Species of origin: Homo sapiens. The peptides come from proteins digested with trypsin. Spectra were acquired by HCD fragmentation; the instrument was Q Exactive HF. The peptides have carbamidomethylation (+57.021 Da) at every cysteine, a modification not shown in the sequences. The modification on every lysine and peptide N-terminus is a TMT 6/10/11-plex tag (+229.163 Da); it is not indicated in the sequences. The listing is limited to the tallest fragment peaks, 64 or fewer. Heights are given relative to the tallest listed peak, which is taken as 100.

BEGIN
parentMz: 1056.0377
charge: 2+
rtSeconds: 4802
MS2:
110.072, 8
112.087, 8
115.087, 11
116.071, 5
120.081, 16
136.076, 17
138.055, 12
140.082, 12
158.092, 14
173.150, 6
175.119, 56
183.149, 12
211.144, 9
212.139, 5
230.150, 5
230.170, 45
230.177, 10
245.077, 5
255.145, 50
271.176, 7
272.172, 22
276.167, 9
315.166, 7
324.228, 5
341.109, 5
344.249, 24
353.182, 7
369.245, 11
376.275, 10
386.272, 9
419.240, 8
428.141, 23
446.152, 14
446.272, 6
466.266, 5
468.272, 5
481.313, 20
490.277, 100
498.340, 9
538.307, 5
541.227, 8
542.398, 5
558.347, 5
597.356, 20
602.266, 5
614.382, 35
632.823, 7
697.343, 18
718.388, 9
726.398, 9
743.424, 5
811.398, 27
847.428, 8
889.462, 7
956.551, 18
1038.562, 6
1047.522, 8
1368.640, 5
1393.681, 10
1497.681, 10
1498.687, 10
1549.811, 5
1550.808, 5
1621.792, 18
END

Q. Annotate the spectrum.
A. {"490.277": "y4", "175.119": "y1", "255.145": "y2-NH3", "230.170": "whole tag", "614.382": "b3", "811.398": "b11++", "272.172": "y2", "597.356": "b3-NH3", "697.343": "b9++", "1621.792": "b11", "136.076": "immonium Y", "120.081": "immonium F", "158.092": "y1-NH3", "1393.681": "b9", "1498.687": "y12 isotope", "1497.681": "y12", "386.272": "b1", "718.388": "y6", "726.398": "b4-NH3", "847.428": "y7", "1047.522": "precursor-NH3++", "112.087": "immonium R-NH3", "419.240": "y3", "632.823": "b8++", "889.462": "b5-NH3", "1368.640": "y11", "743.424": "b4", "245.077": "int(DE)"}

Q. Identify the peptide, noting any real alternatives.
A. RLDEYTQEEIDAFPR (almost certain)

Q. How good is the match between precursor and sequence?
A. Theory gives m/z 1056.0340; the error is then +3.5 ppm.

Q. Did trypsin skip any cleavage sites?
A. Yes, 1; the enzyme did not cut after R1.

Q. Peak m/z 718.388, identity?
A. mz=718.388; ion=y6; description=the last 6 residues (IDAFPR), charge 1+